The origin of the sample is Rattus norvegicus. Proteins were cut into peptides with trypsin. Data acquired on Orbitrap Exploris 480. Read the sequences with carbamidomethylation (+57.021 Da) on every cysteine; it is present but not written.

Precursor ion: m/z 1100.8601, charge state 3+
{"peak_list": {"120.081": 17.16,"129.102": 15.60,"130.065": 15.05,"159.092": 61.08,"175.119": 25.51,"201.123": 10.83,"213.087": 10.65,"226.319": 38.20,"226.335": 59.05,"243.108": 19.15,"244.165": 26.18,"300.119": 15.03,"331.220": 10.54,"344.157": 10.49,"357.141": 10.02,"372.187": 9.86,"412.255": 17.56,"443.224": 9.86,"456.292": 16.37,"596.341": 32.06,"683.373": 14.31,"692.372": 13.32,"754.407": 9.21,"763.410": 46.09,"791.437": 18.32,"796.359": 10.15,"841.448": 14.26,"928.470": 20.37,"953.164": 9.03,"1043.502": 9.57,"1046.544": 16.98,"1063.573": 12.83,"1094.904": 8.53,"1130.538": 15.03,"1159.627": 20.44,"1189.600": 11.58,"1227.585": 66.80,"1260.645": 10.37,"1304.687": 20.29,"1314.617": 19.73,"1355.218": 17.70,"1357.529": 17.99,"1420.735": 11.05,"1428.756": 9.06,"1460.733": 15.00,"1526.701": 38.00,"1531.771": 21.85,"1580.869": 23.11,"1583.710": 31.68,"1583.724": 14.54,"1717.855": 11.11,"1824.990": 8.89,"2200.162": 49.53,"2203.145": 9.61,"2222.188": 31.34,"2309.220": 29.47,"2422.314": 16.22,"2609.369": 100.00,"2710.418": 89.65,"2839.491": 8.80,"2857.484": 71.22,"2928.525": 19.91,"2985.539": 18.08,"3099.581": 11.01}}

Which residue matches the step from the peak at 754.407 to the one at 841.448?
The gap comes to 87.041. The residue that fits is serine (S), residue mass 87.032.

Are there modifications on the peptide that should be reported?
No, none to report.

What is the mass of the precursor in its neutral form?
Take the m/z, subtract 1.00728, multiply what remains by 3, and you get 3299.558 Da.

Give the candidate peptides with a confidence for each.
LLEQAHAPWLWDAWGPDSPSDSSASPSPAPK - confident

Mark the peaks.
1227.585 = y(13); 159.092 = imm W; 763.410 = b(7); 1526.701 = y(16); 596.341 = y(6); 244.165 = y(2); 1531.771 = b(13); 1159.627 = b(10); 928.470 = y(10); 1314.617 = y(14); 412.255 = y(4); 1046.544 = b(9); 129.102 = y(1)-H2O; 300.119 = int. PDS; 1130.538 = y(12); 1460.733 = b(12); 1583.724 = y(17); 683.373 = y(7); 841.448 = y(9); 692.372 = b(6); 1717.855 = b(14); 357.141 = int. GPDS; 1043.502 = y(11); 754.407 = y(8)
Probable co-eluting peptide: VTNGAFTGEISPGMIKDLGATWVVLGHSERR, charge 3, m/z 1100.24; its peaks: 175.119 = y(1); 201.123 = b(2); 331.220 = y(2); 372.187 = b(4); 443.224 = b(5); 1580.869 = y(14); 2222.188 = y(20); 2309.220 = y(21); 2422.314 = y(22)